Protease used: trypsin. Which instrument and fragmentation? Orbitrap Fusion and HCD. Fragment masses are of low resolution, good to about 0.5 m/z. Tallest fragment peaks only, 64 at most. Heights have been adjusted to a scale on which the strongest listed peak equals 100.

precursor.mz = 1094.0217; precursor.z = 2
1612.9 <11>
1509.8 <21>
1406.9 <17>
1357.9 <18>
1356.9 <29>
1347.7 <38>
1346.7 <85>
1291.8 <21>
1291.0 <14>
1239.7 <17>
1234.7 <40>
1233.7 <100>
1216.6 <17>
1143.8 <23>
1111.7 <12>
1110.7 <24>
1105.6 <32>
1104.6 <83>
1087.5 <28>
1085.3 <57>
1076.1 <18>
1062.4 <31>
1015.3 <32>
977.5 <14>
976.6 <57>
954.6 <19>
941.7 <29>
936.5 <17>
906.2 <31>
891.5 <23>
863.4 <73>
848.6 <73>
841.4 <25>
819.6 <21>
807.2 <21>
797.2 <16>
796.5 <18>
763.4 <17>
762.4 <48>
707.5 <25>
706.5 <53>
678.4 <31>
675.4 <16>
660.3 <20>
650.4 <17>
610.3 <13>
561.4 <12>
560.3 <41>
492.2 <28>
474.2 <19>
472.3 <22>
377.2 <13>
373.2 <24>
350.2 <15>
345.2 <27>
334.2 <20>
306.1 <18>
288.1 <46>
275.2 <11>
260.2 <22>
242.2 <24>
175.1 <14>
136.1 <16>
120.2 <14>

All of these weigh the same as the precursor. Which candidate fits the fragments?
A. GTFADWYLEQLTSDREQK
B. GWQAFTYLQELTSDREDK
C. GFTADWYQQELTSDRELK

A, that is, GTFADWYLEQLTSDREQK. The matched b and y ions number 20 for A, 1 for B and 13 for C.

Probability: 0.99
Fragment ions: 120.2 [immonium F] | 136.1 [immonium Y] | 275.2 [y2] | 288.1 [b3-H2O] | 306.1 [b3] | 377.2 [b4] | 474.2 [b5-H2O] | 492.2 [b5] | 560.3 [y4] | 561.4 [y4 iso1] | 650.4 [a6] | 660.3 [b6-H2O] | 675.4 [y5] | 678.4 [b6] | 762.4 [y6] | 763.4 [y6 iso1] | 841.4 [b7] | 848.6 [y13 2+] | 863.4 [y7] | 906.2 [y14 2+] | 936.5 [b8-H2O] | 941.7 [y15 2+] | 976.6 [y8] | 977.5 [y8 iso1] | 1015.3 [y16 2+] | 1085.3 [precursor-H2O 2+] | 1087.5 [y9-NH3] | 1104.6 [y9] | 1105.6 [y9 iso1] | 1216.6 [y10-NH3] | 1233.7 [y10] | 1234.7 [y10 iso1] | 1346.7 [y11] | 1347.7 [y11 iso1] | 1509.8 [y12]